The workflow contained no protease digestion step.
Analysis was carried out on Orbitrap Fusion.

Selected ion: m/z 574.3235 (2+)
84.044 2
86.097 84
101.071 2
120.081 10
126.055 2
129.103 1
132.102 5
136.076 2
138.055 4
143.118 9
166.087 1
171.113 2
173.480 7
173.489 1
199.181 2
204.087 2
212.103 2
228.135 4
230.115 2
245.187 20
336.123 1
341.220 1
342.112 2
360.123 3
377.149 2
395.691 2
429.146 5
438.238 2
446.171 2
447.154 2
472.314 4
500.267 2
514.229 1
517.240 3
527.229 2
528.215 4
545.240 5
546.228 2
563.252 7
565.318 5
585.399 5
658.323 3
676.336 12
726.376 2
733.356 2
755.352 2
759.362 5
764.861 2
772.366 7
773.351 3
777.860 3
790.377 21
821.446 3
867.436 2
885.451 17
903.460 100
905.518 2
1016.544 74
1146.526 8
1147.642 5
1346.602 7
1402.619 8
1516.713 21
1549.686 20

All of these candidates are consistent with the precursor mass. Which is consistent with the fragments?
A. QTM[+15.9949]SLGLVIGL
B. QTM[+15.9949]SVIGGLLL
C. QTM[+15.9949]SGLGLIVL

(B)
Matched fragment ions of the b and y series: 4 for A, 12 for B and 4 for C.

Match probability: 0.99
Assigned peaks: {"132.102": "y1", "245.187": "y2", "472.314": "y5", "585.399": "y6", "230.115": "b2", "377.149": "b3", "563.252": "b5", "676.336": "b6", "733.356": "b7", "790.377": "b8", "903.460": "b9", "1016.544": "b10", "212.103": "b2-H2O", "360.123": "b3-NH3", "446.171": "b4-H2O", "447.154": "b4-NH3", "545.240": "b5-H2O", "546.228": "b5-NH3", "658.323": "b6-H2O", "726.376": "b8-CH4SO", "772.366": "b8-H2O", "773.351": "b8-NH3", "885.451": "b9-H2O", "101.071": "a1", "565.318": "precursor-H2O^2", "1147.642": "precursor", "143.118": "int. IG-CO", "171.113": "int. IG", "228.135": "int. IGG", "336.123": "int. TM[+15.9949]S", "341.220": "int. IGGL", "84.044": "Imm-Q-NH3", "86.097": "Imm-L/I"}